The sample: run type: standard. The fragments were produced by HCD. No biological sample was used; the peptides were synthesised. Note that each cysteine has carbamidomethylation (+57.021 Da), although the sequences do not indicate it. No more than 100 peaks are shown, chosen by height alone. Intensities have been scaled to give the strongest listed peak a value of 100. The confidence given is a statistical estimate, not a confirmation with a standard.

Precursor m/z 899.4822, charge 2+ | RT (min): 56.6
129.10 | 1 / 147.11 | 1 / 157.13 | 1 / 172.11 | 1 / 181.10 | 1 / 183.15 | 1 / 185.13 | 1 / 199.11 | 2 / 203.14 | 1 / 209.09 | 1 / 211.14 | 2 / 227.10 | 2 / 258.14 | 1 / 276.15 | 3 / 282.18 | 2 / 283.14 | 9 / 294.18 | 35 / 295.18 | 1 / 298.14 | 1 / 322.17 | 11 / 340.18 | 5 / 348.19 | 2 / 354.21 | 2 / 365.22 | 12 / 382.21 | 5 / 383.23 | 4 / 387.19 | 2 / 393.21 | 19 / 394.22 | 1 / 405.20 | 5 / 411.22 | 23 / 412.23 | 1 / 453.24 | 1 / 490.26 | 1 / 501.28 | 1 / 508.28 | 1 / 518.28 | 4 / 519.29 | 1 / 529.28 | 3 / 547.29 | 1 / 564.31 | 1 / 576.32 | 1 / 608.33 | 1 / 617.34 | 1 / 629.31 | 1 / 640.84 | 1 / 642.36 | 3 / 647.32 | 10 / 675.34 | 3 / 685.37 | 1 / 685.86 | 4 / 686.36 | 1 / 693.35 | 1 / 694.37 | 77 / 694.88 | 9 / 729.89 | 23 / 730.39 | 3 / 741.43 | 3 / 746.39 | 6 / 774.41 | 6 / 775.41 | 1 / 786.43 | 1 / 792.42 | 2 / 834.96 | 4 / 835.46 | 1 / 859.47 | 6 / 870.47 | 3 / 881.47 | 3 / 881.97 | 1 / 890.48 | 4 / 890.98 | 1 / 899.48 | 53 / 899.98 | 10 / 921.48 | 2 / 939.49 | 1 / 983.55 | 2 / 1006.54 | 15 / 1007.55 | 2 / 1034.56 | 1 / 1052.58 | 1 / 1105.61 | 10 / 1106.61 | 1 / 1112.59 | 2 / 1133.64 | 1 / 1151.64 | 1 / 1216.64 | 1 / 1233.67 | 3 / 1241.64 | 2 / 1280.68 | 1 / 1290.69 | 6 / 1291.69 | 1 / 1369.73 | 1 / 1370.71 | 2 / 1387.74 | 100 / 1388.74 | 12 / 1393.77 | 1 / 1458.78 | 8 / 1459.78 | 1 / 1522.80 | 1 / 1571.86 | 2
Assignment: EPLAPGQVFLVEIEEK [very high, 99%]
Molecular formula: C83H132N18O26 | Monoisotopic mass: 1796.9560 Da | Error: -3.4 ppm | Explained intensity: 88% | Bonds covered: 15 of 15 | Residues whose order the peaks leave open: none
Annotated peaks:
* 129.10 = y1-H2O
* 147.11 = y1
* 157.13 = int LA-CO
* 183.15 = int PL-CO
* 185.13 = int LA
* 199.11 = a2
* 209.09 = b2-H2O
* 211.14 = int PL
* 227.10 = b2
* 258.14 = y2-H2O
* 276.15 = y2
* 282.18 = int PLA
* 283.14 = int PGQ
* 322.17 = b3-H2O
* 340.18 = b3
* 382.21 = int PGQV
* 383.23 = a4
* 387.19 = y3-H2O
* 393.21 = b4-H2O
* 394.22 = b4-H2O M+1
* 405.20 = y3
* 411.22 = b4
* 412.23 = b4 M+1
* 490.26 = b5-H2O
* 508.28 = b5
* 518.28 = y4
* 519.29 = y4 M+1
* 529.28 = int PGQVF
* 547.29 = b6-H2O
* 564.31 = int PLAPGQ
* 608.33 = y10-H2O++
* 617.34 = y10++
* 629.31 = y5-H2O
* 642.36 = int PGQVFL
* 647.32 = y5
* 675.34 = b7-H2O
* 685.37 = y12-H2O++
* 685.86 = y12-NH3++
* 686.36 = y12-NH3++ M+1
* 693.35 = b7
* 694.37 = y12++
* 694.88 = y12++ M+1
* 729.89 = y13++
* 730.39 = y13++ M+1
* 746.39 = y6
* 774.41 = b8-H2O
* 775.41 = b8-H2O M+1
* 786.43 = y14++
* 792.42 = b8
* 834.96 = y15++
* 835.46 = y15++ M+1
* 859.47 = y7
* 890.48 = prec-H2O++
* 890.98 = prec-H2O++ M+1
* 899.48 = prec++
* 899.98 = prec++ M+1
* 921.48 = b9-H2O
* 939.49 = b9
* 1006.54 = y8
* 1007.55 = y8 M+1
* 1034.56 = b10-H2O
* 1052.58 = b10
* 1105.61 = y9
* 1106.61 = y9 M+1
* 1133.64 = b11-H2O
* 1151.64 = b11
* 1216.64 = y10-NH3
* 1233.67 = y10
* 1280.68 = b12
* 1290.69 = y11
* 1291.69 = y11 M+1
* 1369.73 = y12-H2O
* 1370.71 = y12-NH3
* 1387.74 = y12
* 1388.74 = y12 M+1
* 1393.77 = b13
* 1458.78 = y13
* 1459.78 = y13 M+1
* 1522.80 = b14
* 1571.86 = y14